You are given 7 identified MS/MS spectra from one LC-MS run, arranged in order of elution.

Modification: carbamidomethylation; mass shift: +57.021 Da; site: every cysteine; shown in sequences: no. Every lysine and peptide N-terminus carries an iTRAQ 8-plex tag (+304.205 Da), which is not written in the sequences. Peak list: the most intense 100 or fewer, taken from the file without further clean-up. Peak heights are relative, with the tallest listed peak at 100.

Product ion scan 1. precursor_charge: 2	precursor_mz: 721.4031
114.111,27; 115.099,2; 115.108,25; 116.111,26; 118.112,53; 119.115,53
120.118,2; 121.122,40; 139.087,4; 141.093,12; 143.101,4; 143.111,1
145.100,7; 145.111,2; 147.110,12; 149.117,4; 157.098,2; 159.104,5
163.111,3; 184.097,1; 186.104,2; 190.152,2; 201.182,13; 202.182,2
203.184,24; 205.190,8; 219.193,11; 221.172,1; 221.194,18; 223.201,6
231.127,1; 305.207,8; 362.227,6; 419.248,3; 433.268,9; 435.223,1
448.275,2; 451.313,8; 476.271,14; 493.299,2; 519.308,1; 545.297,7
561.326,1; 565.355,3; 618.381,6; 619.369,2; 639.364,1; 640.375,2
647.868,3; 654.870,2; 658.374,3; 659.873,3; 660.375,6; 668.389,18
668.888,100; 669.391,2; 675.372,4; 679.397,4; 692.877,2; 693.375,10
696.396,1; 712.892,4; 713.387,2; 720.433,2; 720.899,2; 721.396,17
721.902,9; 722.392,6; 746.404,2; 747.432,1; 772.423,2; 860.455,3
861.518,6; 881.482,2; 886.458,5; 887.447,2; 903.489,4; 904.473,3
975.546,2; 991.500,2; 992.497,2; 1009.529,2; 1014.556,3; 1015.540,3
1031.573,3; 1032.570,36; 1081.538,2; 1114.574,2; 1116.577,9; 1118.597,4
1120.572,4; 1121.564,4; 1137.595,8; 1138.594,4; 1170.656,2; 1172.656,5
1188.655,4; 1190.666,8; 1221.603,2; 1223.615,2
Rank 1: QQNANMK, 90%
Mods: only the fixed ones
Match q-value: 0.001
Precursor neutral mass: 1440.792 Da
Peak annotations:
reporter ion	114.111
reporter ion	115.108
reporter ion	116.111
reporter ion	118.112
reporter ion	119.115
reporter ion	120.118
reporter ion	121.122
b1	433.268
y1	451.313
b2	561.326
b3	675.372
y3	696.396
parent-NH3^2	712.892
parent^2	721.396
parent^2 iso1	721.902
b4	746.404
b5	860.455
y5	881.482
b6	991.500
b6 iso1	992.497
y6	1009.529

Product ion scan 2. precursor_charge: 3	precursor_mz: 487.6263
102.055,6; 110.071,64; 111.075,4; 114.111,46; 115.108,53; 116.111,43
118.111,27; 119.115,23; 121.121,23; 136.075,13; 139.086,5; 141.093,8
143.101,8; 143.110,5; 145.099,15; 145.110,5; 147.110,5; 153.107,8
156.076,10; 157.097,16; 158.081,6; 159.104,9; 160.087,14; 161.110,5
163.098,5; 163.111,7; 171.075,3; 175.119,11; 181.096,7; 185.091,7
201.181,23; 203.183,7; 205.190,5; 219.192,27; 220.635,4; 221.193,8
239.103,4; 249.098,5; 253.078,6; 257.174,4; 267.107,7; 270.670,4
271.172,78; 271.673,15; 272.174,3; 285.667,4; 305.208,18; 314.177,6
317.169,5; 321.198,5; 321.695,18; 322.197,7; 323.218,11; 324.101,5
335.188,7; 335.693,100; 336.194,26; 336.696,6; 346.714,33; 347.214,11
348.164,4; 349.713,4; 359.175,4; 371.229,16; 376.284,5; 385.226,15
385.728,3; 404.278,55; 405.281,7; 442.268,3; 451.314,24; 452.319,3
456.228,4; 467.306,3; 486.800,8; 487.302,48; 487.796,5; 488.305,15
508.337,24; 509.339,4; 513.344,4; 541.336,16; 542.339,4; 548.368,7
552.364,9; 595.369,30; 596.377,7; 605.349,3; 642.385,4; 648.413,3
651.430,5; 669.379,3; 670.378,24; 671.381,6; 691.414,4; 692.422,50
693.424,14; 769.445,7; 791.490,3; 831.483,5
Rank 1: VHEVPSGK, 99%
Mods: only the fixed ones
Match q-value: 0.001
Precursor neutral mass: 1459.857 Da
Peak annotations:
imm E	102.055
imm H	110.071
imm H iso1	111.075
reporter ion	114.111
reporter ion	115.108
reporter ion	116.111
reporter ion	118.111
reporter ion	119.115
reporter ion	121.121
PS-CO internal	157.097
PS internal	185.091
HE-H2O internal	249.098
HE internal	267.107
b2^2	271.172
b2^2 iso1	271.673
b2^2 iso2	272.174
whole tag	305.208
b3^2	335.693
b3^2 iso1	336.194
b3^2 iso2	336.696
y4^2	346.714
y4^2 iso1	347.214
a1	376.284
b4^2	385.226
b4^2 iso1	385.728
b1	404.278
b1 iso1	405.281
y1	451.314
y1 iso1	452.319
y2	508.337
y2 iso1	509.339
a2	513.344
b2	541.336
b2 iso1	542.339
y3	595.369
y3 iso1	596.377
a3	642.385
b3	670.378
b3 iso1	671.381
y4	692.422
y4 iso1	693.424
b4	769.445
y5	791.490

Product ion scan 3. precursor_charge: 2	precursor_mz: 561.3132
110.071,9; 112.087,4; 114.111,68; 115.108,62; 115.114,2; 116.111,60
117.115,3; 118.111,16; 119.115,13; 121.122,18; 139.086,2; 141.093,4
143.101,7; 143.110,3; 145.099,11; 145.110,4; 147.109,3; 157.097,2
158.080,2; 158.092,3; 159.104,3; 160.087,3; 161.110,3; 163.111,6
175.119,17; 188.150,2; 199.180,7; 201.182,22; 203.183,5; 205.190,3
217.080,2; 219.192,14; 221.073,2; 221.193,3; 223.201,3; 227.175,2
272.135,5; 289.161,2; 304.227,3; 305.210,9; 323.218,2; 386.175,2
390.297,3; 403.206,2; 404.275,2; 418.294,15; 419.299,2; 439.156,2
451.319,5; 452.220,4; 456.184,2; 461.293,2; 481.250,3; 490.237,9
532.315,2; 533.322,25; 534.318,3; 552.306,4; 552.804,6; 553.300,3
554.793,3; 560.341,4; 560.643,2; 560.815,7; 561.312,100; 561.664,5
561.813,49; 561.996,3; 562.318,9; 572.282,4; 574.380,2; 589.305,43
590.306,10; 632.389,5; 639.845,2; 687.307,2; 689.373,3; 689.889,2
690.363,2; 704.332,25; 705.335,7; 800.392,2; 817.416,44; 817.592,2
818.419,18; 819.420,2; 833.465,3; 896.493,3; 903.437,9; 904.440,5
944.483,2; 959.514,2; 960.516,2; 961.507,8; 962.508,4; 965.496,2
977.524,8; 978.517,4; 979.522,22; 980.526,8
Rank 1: IDVSNNR, 99%
Mods: only the fixed ones
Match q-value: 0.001
Precursor neutral mass: 1120.612 Da
Peak annotations:
imm R-NH3	112.087
reporter ion	114.111
reporter ion	115.108
reporter ion	115.114
reporter ion	116.111
reporter ion	117.115
reporter ion	118.111
reporter ion	119.115
reporter ion	121.122
y1-NH3	158.092
y1	175.119
y2-NH3	272.135
y2	289.161
whole tag	305.210
y3-NH3	386.175
a1	390.297
y3	403.206
b1	418.294
b1 iso1	419.299
y4	490.237
b2	533.322
parent-H2O^2	552.306
parent-NH3^2	552.804
parent^2	561.312
parent^2 iso1	561.813
parent^2 iso2	562.318
y5-NH3	572.282
y5	589.305
y5 iso1	590.306
b3	632.389
y6-NH3	687.307
y6	704.332
y6 iso1	705.335
b5	833.465

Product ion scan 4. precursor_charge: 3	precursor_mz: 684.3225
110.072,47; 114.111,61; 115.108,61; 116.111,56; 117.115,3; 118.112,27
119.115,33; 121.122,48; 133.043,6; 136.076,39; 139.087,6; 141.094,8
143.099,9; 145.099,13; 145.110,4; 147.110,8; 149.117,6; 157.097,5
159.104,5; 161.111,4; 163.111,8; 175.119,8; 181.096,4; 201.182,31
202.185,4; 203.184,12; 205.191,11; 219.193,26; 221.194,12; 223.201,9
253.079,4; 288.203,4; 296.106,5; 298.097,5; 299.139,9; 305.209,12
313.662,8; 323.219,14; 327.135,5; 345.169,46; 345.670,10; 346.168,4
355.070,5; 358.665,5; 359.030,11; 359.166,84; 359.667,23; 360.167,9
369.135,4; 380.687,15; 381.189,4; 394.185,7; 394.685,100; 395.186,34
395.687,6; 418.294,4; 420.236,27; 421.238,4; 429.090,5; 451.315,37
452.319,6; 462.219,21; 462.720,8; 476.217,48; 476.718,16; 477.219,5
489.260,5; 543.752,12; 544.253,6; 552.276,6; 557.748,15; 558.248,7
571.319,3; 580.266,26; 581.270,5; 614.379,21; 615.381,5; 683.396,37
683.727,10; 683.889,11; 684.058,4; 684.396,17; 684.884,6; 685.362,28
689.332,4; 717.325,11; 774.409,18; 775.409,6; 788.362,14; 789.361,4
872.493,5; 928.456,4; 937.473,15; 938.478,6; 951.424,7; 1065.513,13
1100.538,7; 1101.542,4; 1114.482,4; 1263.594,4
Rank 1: DCHAYYYCYK, 99%
Mods: only the fixed ones
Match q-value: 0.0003
Protein: Chitin-binding type-2 domain-containing protein (C7M84_001324, A0A3R7MLF6)
Precursor neutral mass: 2049.946 Da
Peak annotations:
imm H	110.072
reporter ion	114.111
reporter ion	115.108
reporter ion	116.111
reporter ion	117.115
reporter ion	118.112
reporter ion	119.115
reporter ion	121.122
imm C(cam)	133.043
imm Y	136.076
CH internal	298.097
YY-CO internal	299.139
whole tag	305.209
YY internal	327.135
b3^2	359.166
b3^2 iso1	359.667
b3^2 iso2	360.167
CHA internal	369.135
b4^2	394.685
b4^2 iso1	395.186
b4^2 iso2	395.687
b1	420.236
b1 iso1	421.238
y1	451.315
y1 iso1	452.319
b5^2	476.217
b5^2 iso1	476.718
b5^2 iso2	477.219
a2	552.276
b6^2	557.748
b6^2 iso1	558.248
b2	580.266
b2 iso1	581.270
y2	614.379
y2 iso1	615.381
a3	689.332
b3	717.325
y3	774.409
y3 iso1	775.409
b4	788.362
b4 iso1	789.361
y4	937.473
y4 iso1	938.478
b5	951.424
y5	1100.538
y5 iso1	1101.542
b6	1114.482
y6	1263.594

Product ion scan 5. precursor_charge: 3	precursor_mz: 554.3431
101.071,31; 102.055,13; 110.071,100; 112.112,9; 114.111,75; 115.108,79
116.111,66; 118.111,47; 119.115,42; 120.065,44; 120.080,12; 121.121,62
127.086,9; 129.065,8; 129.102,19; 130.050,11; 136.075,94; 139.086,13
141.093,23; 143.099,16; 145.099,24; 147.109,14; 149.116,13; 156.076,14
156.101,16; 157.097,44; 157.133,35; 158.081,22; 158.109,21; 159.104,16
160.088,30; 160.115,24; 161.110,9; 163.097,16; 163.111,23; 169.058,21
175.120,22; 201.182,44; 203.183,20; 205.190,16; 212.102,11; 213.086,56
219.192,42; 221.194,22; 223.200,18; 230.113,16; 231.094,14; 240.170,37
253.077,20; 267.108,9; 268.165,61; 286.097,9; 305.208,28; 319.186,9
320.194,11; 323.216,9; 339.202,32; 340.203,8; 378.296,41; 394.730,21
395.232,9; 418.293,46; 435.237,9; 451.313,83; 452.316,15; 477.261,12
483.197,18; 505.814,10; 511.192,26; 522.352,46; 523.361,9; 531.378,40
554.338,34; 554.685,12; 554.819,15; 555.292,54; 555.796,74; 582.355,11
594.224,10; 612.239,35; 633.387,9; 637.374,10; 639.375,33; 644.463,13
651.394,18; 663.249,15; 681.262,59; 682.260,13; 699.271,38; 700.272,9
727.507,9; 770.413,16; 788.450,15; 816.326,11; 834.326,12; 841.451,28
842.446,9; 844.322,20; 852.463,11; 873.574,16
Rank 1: LLITQHEAK, 99%
Mods: only the fixed ones
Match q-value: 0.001
Protein: Kinesin-like protein (C7M84_001927, A0A423TSE4)
Precursor neutral mass: 1660.007 Da
Peak annotations:
imm Q	101.071
imm E	102.055
imm H	110.071
reporter ion	114.111
reporter ion	115.108
reporter ion	116.111
reporter ion	118.111
reporter ion	119.115
reporter ion	121.121
y4^2	394.730
y4^2 iso1	395.232
b1	418.293
y1	451.313
y1 iso1	452.316
b6^2	505.814
y2	522.352
b2	531.378
parent^3	554.338
y3-H2O	633.387
b3	644.463
y3	651.394
b4-H2O	727.507
y4	788.450
b5	873.574

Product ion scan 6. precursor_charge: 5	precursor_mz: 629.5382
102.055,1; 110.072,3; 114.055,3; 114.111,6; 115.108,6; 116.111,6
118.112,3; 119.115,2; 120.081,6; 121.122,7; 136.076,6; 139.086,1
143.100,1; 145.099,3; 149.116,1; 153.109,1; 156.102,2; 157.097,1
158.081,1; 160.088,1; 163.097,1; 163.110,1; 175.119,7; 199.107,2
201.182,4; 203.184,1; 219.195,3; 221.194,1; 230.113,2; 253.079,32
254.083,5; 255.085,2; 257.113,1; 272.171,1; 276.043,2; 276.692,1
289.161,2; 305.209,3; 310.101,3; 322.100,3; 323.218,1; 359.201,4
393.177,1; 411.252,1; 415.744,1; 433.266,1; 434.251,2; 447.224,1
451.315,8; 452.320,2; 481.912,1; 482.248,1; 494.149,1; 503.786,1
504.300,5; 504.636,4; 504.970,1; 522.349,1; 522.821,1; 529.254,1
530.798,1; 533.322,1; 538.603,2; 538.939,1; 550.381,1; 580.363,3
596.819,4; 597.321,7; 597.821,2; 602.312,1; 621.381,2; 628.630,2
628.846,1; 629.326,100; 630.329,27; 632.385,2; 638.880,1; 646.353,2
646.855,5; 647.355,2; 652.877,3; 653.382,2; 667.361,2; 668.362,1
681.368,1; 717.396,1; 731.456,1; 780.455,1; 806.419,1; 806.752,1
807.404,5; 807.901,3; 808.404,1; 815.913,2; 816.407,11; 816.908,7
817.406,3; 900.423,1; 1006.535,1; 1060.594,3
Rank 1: ELIIRDPYYDDDDKGFEK, 90%
Mods: only the fixed ones
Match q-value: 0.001
Protein: Low molecular weight phosphotyrosine protein phosphatase (C7M84_015444, A0A3R7LWP6)
Precursor neutral mass: 3142.655 Da
Peak annotations:
imm E	102.055
reporter ion	114.111
reporter ion	115.108
reporter ion	116.111
reporter ion	118.112
reporter ion	119.115
reporter ion	121.122
imm Y	136.076
b1	434.251
y1	451.315
y1 iso1	452.320
b6^2	522.821
y2	580.363
b8^2	652.877
b8^2 iso1	653.382
b15^3	806.419
b15^3 iso1	806.752

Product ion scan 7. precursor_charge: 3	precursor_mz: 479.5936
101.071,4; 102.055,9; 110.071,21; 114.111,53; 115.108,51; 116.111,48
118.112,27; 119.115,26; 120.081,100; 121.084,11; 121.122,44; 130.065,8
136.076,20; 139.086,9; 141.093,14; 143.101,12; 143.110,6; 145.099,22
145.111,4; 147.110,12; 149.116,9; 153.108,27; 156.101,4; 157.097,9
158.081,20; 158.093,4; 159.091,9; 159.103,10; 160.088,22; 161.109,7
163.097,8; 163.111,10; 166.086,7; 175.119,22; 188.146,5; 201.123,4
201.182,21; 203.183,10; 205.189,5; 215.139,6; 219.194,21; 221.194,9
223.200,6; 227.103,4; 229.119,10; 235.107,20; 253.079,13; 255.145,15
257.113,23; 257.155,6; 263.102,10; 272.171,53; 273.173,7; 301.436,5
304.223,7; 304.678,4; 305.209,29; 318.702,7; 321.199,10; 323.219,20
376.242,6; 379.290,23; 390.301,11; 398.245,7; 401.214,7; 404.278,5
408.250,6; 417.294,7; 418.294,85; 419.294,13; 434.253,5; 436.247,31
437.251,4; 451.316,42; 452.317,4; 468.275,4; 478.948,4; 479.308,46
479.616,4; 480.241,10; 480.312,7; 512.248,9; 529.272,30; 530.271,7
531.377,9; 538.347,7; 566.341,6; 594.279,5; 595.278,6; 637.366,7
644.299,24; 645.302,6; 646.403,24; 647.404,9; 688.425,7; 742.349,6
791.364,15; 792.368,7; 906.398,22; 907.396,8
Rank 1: LIDFDQEPR, 99%
Mods: only the fixed ones
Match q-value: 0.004
Protein: Neuroglian (C7M84_016522, A0A3R7PG69)
Precursor neutral mass: 1435.759 Da
Peak annotations:
imm Q	101.071
imm E	102.055
reporter ion	114.111
reporter ion	115.108
reporter ion	116.111
reporter ion	118.112
reporter ion	119.115
reporter ion	121.122
y1-NH3	158.093
y1	175.119
y2-NH3	255.145
y2	272.171
y2 iso1	273.173
a1	390.301
y3	401.214
b1	418.294
b1 iso1	419.294
y4-NH3	512.248
y4	529.272
y4 iso1	530.271
b2	531.377
y5	644.299
y5 iso1	645.302
b3	646.403
b3 iso1	647.404
y6	791.364
y6 iso1	792.368
y7	906.398
y7 iso1	907.396

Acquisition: This sample is of Penaeus vannamei origin. Sample conditions: material: hepatopancreas; treatment: white spot syndrome virus infection; time: 12 h post infection. Protease used: trypsin. The instrument used was Q Exactive HF.